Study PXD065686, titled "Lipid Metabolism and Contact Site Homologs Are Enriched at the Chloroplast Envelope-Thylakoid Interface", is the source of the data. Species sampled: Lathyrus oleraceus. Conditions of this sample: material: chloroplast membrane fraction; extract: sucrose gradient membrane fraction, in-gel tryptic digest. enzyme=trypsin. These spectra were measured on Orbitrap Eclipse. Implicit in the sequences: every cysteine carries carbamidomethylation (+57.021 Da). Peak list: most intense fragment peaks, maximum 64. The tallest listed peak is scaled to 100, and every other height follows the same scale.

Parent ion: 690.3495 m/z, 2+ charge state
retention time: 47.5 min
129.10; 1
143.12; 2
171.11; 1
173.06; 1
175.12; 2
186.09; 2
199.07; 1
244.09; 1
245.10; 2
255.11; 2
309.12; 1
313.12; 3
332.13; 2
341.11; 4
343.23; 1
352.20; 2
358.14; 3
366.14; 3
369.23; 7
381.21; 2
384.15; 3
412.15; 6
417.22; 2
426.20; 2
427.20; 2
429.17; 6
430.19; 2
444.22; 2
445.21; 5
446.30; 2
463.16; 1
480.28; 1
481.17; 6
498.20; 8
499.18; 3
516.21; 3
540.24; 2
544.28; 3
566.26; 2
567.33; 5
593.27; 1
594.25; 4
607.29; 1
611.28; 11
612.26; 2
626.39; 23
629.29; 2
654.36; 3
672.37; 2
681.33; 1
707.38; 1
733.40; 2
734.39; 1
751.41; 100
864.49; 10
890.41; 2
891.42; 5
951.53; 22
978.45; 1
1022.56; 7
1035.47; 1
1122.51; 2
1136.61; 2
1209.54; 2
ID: N[Deamidated]GANASIPSPTPPR
Est. probability: 0.90
Other contenders: n/a
PTMs: deamidation on N1
Formula: C58H94N18O21
Mass error: +0.3 ppm
Cleavages seen: 10 of 13
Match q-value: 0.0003
Source protein: N-acetyltransferase domain-containing protein (KIW84_023260, A0A9D4YGZ8)
Taxon: Pisum sativum
Order not shown by the fragments: N1-G2, P10-T11
Labelled peaks: 173.06 -> b2; 175.12 -> y1; 186.09 -> internal AN; 244.09 -> b3; 341.11 -> b4-NH3; 352.20 -> y3-NH3; 358.14 -> b4; 369.23 -> y3; 412.15 -> b5-NH3; 429.17 -> b5; 498.20 -> b6-H2O; 499.18 -> b6-NH3; 516.21 -> b6; 567.33 -> y5; 611.28 -> b7-H2O; 612.26 -> b7-NH3; 629.29 -> b7; 654.36 -> y6; 733.40 -> y7-H2O; 734.39 -> y7-NH3; 751.41 -> y7; 864.49 -> y8; 951.53 -> y9; 1022.56 -> y10; 1136.61 -> y11